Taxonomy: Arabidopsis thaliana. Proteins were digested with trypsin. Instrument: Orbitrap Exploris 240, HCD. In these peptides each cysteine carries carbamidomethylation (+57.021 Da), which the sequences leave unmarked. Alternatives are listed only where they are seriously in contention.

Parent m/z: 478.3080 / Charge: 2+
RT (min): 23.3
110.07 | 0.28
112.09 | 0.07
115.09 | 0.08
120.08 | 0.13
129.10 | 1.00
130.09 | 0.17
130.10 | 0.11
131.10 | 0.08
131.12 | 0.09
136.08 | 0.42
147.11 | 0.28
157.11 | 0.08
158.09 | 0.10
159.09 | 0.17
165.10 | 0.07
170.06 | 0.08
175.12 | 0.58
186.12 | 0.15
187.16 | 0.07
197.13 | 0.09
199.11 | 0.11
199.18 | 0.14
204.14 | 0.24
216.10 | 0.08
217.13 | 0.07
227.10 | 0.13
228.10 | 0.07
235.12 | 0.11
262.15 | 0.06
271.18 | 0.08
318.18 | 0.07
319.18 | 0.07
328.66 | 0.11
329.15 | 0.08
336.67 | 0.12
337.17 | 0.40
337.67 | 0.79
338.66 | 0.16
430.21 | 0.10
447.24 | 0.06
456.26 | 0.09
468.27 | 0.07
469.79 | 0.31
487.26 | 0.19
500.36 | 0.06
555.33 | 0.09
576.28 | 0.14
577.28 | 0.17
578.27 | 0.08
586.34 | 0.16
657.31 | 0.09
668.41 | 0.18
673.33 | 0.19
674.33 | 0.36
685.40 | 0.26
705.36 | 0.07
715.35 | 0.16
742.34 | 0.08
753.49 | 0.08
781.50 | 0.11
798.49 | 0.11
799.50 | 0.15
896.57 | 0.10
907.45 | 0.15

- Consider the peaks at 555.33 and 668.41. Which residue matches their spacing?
  The interval measures 113.08 and matches leucine or isoleucine (L/I), residue mass 113.08.

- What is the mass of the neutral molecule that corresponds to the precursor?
  That works out to 954.601 Da: (m/z − 1.00728) × 2.

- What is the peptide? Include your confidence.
  #1 RAVEVLLR (very high)

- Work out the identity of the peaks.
  112.09 is Imm-R-NH3 | 157.11 is y1-H2O | 158.09 is y1-NH3 | 175.12 is y1 | 271.18 is y2-NH3 | 456.26 is b4 | 469.79 is p-NH3^2 | 500.36 is y4 | 555.33 is b5 | 668.41 is b6 | 781.50 is b7 | 799.50 is y7

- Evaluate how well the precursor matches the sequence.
  Calculated m/z 478.3060 implies an error of +4.2 ppm.